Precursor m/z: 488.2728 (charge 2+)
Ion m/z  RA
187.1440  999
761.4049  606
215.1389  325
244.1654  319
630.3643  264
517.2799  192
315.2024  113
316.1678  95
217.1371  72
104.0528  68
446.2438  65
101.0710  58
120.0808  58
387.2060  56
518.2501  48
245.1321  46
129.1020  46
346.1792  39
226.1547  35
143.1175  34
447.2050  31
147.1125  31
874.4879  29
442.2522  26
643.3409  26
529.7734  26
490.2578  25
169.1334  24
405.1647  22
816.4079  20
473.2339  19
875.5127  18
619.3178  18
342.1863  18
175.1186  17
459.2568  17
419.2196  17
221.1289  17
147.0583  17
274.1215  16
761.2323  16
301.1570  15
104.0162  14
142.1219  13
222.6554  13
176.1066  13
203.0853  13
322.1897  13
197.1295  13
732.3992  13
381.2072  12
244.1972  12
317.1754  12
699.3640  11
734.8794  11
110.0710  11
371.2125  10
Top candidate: TLMLAMAPK
Conf.: confident
Elemental formula: C43H78N10O11S2
Mass error: +1.8 ppm
Intensity explained: 82%
Backbone bonds with an ion: 8 of 8
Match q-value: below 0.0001
Measured neutral mass: 974.531 Da
Residues the ladder does not order: none
Fragment ions: immonium M = 104.05 | y1-H2O = 129.10 | y1 = 147.11 | a2 = 187.14 | b2-H2O = 197.13 | internal AM = 203.09 | b2 = 215.14 | internal LM-CO = 217.14 | y2-H2O = 226.15 | y2 = 244.17 | internal LM = 245.13 | internal AMA = 274.12 | y3 = 315.20 | internal MLA = 316.17 | b3 = 346.18 | y7++ = 381.21 | internal LAMA = 387.21 | y4 = 446.24 | y5 = 517.28 | y6 = 630.36 | y7 = 761.40 | y8 = 874.49

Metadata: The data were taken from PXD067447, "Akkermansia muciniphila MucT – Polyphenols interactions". The sample was taken from Akkermansia muciniphila ATCC BAA-835. Cleaved with trypsin. The instrument was Orbitrap Exploris 480, and the fragmentation method was HCD.